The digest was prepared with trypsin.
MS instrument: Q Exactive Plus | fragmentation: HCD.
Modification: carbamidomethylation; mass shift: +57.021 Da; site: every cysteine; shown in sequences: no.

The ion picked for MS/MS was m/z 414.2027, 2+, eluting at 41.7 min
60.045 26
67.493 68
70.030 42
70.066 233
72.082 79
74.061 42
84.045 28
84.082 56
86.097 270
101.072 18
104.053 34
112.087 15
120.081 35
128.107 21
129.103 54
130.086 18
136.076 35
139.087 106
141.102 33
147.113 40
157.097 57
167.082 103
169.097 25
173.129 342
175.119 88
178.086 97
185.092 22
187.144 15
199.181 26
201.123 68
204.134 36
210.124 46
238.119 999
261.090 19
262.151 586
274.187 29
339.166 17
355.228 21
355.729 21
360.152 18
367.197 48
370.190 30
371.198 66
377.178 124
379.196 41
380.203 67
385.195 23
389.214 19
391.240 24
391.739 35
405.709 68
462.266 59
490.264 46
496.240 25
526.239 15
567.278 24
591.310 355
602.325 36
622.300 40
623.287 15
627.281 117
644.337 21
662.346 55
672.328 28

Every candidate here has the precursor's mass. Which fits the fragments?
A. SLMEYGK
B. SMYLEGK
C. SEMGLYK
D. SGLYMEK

The answer is SLMEYGK, option A.

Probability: 95%
Peak annotations:
147.11: y1
204.13: y2
367.20: y3
496.24: y4
627.28: y5
201.12: b2
129.10: y1-18
130.09: y1-17
60.05: a1
173.13: a2
84.05: immonium E-18
84.08: immonium K-17
86.10: immonium L/I
104.05: immonium M
136.08: immonium Y